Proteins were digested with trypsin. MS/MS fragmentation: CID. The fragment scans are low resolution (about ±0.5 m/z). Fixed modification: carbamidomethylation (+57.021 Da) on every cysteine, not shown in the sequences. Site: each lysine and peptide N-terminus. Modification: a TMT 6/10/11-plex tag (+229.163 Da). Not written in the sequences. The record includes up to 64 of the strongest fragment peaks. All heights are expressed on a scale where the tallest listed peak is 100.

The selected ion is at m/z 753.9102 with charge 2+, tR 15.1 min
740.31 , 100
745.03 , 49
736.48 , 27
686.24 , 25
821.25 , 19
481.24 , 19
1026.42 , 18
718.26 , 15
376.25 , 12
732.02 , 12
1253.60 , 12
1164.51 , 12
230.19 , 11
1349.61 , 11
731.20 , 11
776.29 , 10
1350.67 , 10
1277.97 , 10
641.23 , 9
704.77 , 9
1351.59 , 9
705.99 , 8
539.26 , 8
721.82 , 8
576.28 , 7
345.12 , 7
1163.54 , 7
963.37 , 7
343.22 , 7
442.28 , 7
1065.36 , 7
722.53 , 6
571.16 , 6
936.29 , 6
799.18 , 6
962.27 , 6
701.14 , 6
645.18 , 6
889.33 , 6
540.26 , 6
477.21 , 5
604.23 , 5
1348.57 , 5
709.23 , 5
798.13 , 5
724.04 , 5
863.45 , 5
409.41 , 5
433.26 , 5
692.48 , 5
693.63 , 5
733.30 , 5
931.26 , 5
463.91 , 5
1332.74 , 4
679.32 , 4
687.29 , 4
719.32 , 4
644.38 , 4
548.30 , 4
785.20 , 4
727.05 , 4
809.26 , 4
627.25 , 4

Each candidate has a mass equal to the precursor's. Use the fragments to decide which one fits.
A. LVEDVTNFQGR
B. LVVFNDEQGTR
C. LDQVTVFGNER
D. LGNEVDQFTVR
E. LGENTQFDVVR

Choice A (LVEDVTNFQGR). How many b and y ions match? 11 for A, 5 for B, 4 for C, 3 for D and 3 for E.

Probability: 99%
Matched peaks:
  343.22 b1
  442.28 b2
  571.16 b3
  604.23 y5-17
  686.24 b4
  687.29 b4+i
  745.03 p-18^2
  785.20 b5
  821.25 y7
  936.29 y8
  1065.36 y9
  1164.51 y10
  1332.74 b10